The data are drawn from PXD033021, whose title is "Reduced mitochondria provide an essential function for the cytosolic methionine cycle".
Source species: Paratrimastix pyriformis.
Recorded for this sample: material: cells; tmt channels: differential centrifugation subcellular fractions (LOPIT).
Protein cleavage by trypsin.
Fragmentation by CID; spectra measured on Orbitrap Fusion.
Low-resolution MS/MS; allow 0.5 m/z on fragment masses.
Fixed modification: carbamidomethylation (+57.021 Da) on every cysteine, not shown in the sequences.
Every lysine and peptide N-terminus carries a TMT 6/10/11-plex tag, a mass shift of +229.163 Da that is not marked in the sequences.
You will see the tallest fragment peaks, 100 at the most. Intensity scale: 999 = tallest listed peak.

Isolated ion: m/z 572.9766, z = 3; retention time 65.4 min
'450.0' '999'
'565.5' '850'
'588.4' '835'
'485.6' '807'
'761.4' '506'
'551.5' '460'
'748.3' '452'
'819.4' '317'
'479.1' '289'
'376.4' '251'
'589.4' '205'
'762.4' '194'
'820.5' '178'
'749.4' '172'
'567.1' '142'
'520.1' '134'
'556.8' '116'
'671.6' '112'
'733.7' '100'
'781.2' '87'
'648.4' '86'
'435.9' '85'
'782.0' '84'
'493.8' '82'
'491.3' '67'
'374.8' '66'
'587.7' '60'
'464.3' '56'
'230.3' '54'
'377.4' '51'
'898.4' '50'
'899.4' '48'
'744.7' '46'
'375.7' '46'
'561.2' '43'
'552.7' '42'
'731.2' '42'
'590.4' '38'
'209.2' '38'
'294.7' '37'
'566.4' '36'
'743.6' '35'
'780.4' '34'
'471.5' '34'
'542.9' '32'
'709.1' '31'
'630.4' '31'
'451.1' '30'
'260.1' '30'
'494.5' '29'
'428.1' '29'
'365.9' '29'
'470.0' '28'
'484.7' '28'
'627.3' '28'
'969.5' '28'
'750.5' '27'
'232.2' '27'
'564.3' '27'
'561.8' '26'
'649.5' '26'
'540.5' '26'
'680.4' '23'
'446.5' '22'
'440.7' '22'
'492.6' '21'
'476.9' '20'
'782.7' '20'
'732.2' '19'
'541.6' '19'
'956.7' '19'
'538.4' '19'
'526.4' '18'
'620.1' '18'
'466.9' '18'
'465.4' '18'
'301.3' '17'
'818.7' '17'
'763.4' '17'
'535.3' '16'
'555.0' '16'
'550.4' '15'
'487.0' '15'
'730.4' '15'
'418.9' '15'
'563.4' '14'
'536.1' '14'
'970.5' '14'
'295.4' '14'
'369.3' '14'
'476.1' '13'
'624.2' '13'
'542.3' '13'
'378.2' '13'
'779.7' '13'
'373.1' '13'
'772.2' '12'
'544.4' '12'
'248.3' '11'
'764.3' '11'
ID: AYPSIHACPDK - 0.99
Modified residues: only the fixed ones
Calculated mass: 1715.9071 Da
Bonds covered: 8 of 10
From protein: Acetyl-CoA synthetase (PAPYR_1269, A0ABQ8UX06)
Position in protein: 190-200
Species: Paratrimastix pyriformis
Labelled peaks: 376.4 = y1, 377.4 = y1 iso1, 450.0 = b6++, 464.3 = b2, 465.4 = b2 iso1, 479.1 = y6++, 485.6 = b7++, 491.3 = y2, 565.5 = b8++, 567.1 = precursor-H2O+++, 588.4 = y3, 589.4 = y3 iso1, 630.4 = b4-H2O, 648.4 = b4, 649.5 = b4 iso1, 671.6 = b10++, 748.3 = y4, 749.4 = y4 iso1, 761.4 = b5, 762.4 = b5 iso1, 819.4 = y5, 820.5 = y5 iso1, 969.5 = b7, 970.5 = b7 iso1